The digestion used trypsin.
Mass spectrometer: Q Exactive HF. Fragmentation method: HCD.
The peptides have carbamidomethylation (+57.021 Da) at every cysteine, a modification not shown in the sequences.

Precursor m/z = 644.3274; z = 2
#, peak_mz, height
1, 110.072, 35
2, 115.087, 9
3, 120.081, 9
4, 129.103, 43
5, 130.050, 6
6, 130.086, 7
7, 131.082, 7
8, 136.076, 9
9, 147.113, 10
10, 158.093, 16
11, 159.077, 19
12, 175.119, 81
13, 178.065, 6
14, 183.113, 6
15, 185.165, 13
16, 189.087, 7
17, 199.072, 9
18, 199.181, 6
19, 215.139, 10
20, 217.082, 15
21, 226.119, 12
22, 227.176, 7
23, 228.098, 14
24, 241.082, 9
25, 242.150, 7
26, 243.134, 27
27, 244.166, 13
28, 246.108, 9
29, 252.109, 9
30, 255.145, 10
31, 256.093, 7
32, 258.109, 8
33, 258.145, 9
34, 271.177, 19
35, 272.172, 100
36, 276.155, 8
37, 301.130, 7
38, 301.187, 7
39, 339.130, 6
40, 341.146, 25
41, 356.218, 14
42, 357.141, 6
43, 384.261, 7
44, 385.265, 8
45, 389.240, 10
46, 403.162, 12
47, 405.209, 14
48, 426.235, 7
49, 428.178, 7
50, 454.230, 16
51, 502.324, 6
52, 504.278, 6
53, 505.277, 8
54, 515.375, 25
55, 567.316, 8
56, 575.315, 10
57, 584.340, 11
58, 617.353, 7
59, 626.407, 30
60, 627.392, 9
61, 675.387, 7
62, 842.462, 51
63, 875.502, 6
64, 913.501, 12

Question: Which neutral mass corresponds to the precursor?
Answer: That works out to 1286.640 Da: (m/z − 1.00728) × 2.

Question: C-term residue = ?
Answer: Lysine, K.

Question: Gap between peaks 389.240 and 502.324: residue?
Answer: The gap equals 113.084 and corresponds to leucine or isoleucine (L/I), which has a residue mass of 113.084.

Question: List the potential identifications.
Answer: TGSEAPQDLLEK
Confidence: almost certain, 99%

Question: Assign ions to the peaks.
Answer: 129.103 (y1-H2O) | 130.086 (y1-NH3) | 131.082 (a2) | 147.113 (y1) | 159.077 (b2) | 228.098 (b3-H2O) | 246.108 (b3) | 258.145 (y2-H2O) | 276.155 (y2) | 357.141 (b4-H2O) | 389.240 (y3) | 428.178 (b5-H2O) | 502.324 (y4) | 617.353 (y5) | 842.462 (y7) | 913.501 (y8)

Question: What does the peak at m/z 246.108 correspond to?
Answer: The ion observed at m/z 246.108 is b3. It represents the first 3 residues (TGS), charge 1+.

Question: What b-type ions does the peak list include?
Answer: b2 and b3.